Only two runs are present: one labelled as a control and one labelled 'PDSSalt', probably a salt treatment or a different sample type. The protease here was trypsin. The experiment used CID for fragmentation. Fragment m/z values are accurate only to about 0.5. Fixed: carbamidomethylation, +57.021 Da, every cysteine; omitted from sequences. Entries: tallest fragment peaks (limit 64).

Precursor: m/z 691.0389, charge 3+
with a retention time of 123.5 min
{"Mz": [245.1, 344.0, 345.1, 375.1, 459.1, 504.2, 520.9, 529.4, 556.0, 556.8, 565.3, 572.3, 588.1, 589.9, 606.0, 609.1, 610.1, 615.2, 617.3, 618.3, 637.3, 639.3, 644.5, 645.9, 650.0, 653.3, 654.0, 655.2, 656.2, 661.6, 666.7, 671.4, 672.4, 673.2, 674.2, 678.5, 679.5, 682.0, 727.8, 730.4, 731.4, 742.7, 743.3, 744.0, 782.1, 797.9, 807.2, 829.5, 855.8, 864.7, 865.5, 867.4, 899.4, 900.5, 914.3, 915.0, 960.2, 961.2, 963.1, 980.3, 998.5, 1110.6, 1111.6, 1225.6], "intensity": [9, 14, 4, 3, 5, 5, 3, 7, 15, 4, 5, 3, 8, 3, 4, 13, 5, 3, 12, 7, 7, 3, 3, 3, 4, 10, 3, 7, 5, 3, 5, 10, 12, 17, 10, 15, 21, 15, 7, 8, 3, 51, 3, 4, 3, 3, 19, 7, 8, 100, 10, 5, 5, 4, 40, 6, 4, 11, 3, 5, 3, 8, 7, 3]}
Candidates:
#1 [Acetyl]-AMVDEPLYPIAVLIDELK | confident, 99%
Chemical formula: C96H155N19O29S
Monoisotopic mass: 2070.0959 Da
Mass error: -0.5 ppm
Matched intensity: 54%
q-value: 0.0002
Observed mass: 2070.095 Da
Fragment ions: 245.1 [b2], 344.0 [b3], 459.1 [b4], 504.2 [y4], 556.0 [y10^2+], 588.1 [b5], 617.3 [y5], 637.3 [y11^2+], 671.4 [b12^2+], 727.8 [b13^2+], 730.4 [y6], 731.4 [y6 iso1], 742.7 [y13^2+], 797.9 [y14-H2O^2+], 807.2 [y14^2+], 829.5 [y7], 864.7 [y15^2+], 914.3 [y16^2+], 963.1 [b17^2+], 1110.6 [y10]